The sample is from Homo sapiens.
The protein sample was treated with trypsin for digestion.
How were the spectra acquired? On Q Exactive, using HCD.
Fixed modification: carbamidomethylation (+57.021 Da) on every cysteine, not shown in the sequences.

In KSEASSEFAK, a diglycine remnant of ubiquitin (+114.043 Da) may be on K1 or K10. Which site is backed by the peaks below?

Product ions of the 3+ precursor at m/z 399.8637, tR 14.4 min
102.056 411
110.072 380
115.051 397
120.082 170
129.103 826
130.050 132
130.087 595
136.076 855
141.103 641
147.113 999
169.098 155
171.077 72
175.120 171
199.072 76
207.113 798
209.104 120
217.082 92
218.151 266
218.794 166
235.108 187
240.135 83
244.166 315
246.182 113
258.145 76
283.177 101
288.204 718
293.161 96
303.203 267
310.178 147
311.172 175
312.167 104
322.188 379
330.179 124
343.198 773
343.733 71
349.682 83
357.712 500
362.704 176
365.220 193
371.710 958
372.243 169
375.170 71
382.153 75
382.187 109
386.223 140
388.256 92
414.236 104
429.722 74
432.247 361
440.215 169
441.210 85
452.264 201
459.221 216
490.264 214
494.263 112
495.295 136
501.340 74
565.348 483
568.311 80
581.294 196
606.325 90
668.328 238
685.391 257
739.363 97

The modified site is K1, giving K[+114.0429]SEASSEFAK. Compatible with y1 at 147.113, y2 at 218.151 and y6 at 668.328: K1. Not compatible: K10.

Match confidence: 0.99
Matched peaks:
102.06: immonium E
120.08: immonium F
129.10: y1-H2O
130.09: y1-NH3
147.11: y1
218.15: y2
312.17: b2-H2O
330.18: b2
365.22: y3
441.21: b3-H2O
459.22: b3
494.26: y4
581.29: y5
668.33: y6
739.36: y7